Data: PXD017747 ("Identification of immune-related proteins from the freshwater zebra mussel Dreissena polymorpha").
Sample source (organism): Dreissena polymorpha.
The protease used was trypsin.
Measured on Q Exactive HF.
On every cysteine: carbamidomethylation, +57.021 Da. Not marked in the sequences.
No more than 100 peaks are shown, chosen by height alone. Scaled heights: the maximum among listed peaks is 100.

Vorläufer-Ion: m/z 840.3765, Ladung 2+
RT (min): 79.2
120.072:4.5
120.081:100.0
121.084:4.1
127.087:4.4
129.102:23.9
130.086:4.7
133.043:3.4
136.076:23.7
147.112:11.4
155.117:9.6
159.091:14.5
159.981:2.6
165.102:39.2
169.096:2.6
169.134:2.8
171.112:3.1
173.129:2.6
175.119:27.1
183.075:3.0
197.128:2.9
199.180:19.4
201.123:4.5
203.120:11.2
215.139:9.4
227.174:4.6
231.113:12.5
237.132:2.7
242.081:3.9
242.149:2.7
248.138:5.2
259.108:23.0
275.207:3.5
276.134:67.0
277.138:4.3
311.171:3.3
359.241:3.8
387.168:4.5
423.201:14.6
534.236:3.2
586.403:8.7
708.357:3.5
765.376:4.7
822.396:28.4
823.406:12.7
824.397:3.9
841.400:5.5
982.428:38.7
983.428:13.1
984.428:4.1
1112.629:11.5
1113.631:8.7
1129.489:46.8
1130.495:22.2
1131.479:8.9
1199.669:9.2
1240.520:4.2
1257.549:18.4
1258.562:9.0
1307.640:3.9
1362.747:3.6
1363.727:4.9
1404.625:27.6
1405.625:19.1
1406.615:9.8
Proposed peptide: FQFQFCGGSMMAIR
Probability correct: 0.99
Also possible: -
Molecular formula: C74H110N20O19S3 | Precursor mass error: -2.0 ppm | Explained intensity: 62% | Protein match: Fascin (DPMN_023724, A0A9D4LMM8) | Protein positions: 451-464 | Organism: Dreissena polymorpha | Precursor neutral mass: 1678.738 Da
Explained peaks: y1 (175.119), y3 (359.241), y6 (708.357), y7 (765.376), y8 (822.396), y9 (982.428), y10 (1129.489), y11 (1257.549), y12 (1404.625), b2 (276.134), b3 (423.201), y11-NH3 (1240.520), b2-NH3 (259.108), b4-NH3 (534.236), a2 (248.138), imm(F) (120.081), imm(C(cam)) (133.043), imm(F) 13C (121.084), b2 13C (277.138), y8 13C (823.406), y9 13C (983.428), y9 13C2 (984.428), y10 13C (1130.495), y11 13C (1258.562), y12 13C (1405.625)